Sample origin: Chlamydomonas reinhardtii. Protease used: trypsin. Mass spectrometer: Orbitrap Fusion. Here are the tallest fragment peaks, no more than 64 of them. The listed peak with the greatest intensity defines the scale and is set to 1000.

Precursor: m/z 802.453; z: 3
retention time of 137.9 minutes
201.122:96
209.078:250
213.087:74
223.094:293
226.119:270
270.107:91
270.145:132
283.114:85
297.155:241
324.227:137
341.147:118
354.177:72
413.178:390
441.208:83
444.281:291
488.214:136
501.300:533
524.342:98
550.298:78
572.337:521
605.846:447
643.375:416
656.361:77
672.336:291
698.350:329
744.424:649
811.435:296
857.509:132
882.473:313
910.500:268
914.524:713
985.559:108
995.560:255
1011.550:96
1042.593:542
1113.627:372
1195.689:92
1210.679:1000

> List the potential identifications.
LAPDGAFPLLVTPAGAGLTAAGPSLK - 0.99

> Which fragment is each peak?
444.281 y4, 501.300 y5 +G, 572.337 y6 +A, 643.375 y7 +A, 744.424 y8 +T, 857.509 y9 +L, 914.524 y10 +G, 985.559 y11 +A, 1042.593 y12 +G, 1113.627 y13 +A, 1210.679 y14 +P, 605.846 y14 2+, 656.361 y15 2+ +T, 672.336 b7, 882.473 b9 +PL, 995.560 b10 +L, 1195.689 b12 +VT, 201.122 internal VT, 213.087 internal PD, 226.119 internal PAG, 270.107 internal PDG, 270.145 internal TPA, 297.155 internal PAGA, 324.227 internal PLL, 341.147 internal APDG, 354.177 internal PAGAG, 488.214 internal PDGAF, 524.342 internal PLLVT

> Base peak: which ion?
m/z 1210.679 is identified as y14, representing the last 14 residues (PAGAGLTAAGPSLK), charge 1+.